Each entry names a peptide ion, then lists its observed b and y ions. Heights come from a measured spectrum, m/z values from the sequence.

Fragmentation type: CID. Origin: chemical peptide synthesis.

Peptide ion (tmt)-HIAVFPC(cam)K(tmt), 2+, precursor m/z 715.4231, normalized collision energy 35
367.229	44	b1
376.276	16	y1
399.247	2	b5++
447.774	1	b6++
475.770	2	y6++
480.313	42	b2
527.789	1	b7++
532.312	2	y7++
536.306	10	y2
551.350	45	b3
633.359	100	y3
650.419	63	b4
780.428	70	y4
797.487	48	b5
879.496	31	y5
894.540	3	b6
950.533	73	y6
1054.571	2	b7
1063.617	37	y7

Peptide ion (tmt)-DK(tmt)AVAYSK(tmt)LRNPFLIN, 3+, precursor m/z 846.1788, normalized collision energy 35
345.197	24	b1
387.250	6	b3++
437.251	18	y7++
472.302	18	b5++
553.834	12	b6++
603.350	12	y5
672.422	18	y9++
702.455	6	b2
715.938	12	y10++
717.393	100	y6
773.492	12	b3
775.979	24	b8++
797.469	12	y11++
832.521	18	b9++
872.561	12	b4
873.494	12	y7
910.572	47	b10++
918.041	6	y14++
943.598	12	b5
967.593	41	b11++
986.578	6	y8
1089.654	47	b13++
1096.670	18	y15++
1106.661	6	b6
1146.196	76	b14++
1202.738	18	b15++

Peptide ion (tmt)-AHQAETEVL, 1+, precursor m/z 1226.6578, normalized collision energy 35
438.266	5	b2
566.325	12	b3
637.362	12	b4
766.405	27	b5
867.452	11	b6
926.458	9	y8
996.495	78	b7
1095.563	100	b8